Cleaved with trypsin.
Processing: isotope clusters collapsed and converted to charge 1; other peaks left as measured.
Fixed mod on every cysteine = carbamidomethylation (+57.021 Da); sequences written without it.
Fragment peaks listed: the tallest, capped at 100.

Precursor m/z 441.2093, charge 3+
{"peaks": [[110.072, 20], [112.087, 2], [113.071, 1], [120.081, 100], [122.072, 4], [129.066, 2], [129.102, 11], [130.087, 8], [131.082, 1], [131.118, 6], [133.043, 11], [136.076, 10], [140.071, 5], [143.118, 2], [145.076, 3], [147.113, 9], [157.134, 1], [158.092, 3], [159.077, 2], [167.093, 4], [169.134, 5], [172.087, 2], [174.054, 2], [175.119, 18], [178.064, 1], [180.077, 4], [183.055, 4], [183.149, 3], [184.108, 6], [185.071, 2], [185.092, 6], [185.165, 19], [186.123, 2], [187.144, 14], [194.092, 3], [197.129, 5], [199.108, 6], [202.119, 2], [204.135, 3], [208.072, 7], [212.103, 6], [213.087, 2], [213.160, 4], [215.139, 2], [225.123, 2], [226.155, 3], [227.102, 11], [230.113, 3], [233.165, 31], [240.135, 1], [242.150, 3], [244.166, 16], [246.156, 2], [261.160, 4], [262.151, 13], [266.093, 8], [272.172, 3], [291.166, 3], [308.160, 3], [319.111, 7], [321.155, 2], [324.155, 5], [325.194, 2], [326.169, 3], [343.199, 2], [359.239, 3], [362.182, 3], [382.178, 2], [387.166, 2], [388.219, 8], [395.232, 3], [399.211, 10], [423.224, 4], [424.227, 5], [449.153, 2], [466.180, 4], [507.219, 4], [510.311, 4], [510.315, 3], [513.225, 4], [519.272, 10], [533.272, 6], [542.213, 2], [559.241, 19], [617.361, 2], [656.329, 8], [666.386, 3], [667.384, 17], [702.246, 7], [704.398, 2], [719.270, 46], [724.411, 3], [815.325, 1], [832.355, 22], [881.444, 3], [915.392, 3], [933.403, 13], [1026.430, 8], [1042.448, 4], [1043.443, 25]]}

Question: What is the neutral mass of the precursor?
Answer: Using (m/z − 1.00728) × 3, the mass is 1320.606 Da.

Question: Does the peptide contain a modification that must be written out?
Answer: Modifications to report: none.

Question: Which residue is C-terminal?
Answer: The residue is arginine (R).

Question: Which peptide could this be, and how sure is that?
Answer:
#1 FLQTLCCHSR [very high, 99%]

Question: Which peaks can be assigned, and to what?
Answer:
m/z 110.072: immonium H
m/z 112.087: immonium R-NH3
m/z 120.081: immonium F
m/z 133.043: immonium C(cam)
m/z 158.092: y1-NH3
m/z 175.119: y1
m/z 187.144: internal TL-CO
m/z 197.129: internal TL-H2O
m/z 202.119: internal QT-CO
m/z 212.103: internal QT-H2O
m/z 215.139: internal TL
m/z 230.113: internal QT
m/z 233.165: a2
m/z 242.150: internal LQ
m/z 261.160: b2
m/z 262.151: y2
m/z 343.199: internal LQT
m/z 399.211: y3
m/z 542.213: y4-NH3
m/z 559.241: y4
m/z 702.246: y5-NH3
m/z 719.270: y5
m/z 815.325: y6-NH3
m/z 832.355: y6
m/z 915.392: y7-H2O
m/z 933.403: y7
m/z 1043.443: b8-NH3

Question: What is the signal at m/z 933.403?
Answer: Ion: y7. m/z: 933.403. Corresponds to the last 7 residues (TLCCHSR), charge 1+.

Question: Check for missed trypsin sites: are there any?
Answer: Missed cleavages: none.